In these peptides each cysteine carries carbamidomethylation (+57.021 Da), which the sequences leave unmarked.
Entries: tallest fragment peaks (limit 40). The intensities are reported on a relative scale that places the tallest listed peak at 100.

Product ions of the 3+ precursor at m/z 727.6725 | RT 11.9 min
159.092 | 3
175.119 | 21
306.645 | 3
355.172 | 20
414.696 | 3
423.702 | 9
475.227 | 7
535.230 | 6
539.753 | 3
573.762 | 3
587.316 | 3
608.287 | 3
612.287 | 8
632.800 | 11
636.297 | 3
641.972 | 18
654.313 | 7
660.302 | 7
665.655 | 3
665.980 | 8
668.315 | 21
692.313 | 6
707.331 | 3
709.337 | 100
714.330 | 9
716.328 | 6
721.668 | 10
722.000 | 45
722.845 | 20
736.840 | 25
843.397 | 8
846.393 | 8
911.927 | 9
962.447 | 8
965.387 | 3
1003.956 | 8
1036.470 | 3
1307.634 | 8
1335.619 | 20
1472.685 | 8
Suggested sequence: WATHGRPTENNAHPHANDR
Estimated confidence: 99%
Modified residues: none
Explained intensity: 80%
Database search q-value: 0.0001
Protein: Glutamine--fructose-6-phosphate aminotransferase [isomerizing] (glmS, A0ABX6EL91)
Precursor neutral mass: 2179.996 Da
Assignments:
m/z 175.12: y1+
m/z 475.23: y4+
m/z 612.29: y5+
m/z 306.65: y5++
m/z 709.34: y6+
m/z 355.17: y6++
m/z 846.39: y7+
m/z 423.70: y7++
m/z 843.40: y15++
m/z 911.93: y16++
m/z 608.29: y16+++
m/z 962.45: y17++
m/z 641.97: y17+++
m/z 632.80: b11++
m/z 1335.62: b12+
m/z 668.32: b12++
m/z 1472.69: b13+
m/z 736.84: b13++
m/z 1003.96: b18++
m/z 414.70: y7-H2O++
m/z 721.67: p-H2O+++
m/z 722.00: p-NH3+++
m/z 535.23: internal PHAND
m/z 159.09: Imm-W

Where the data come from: The sample was prepared from Methylocystis hydrogenophila. Protease: trypsin. Acquisition instrument: Q Exactive.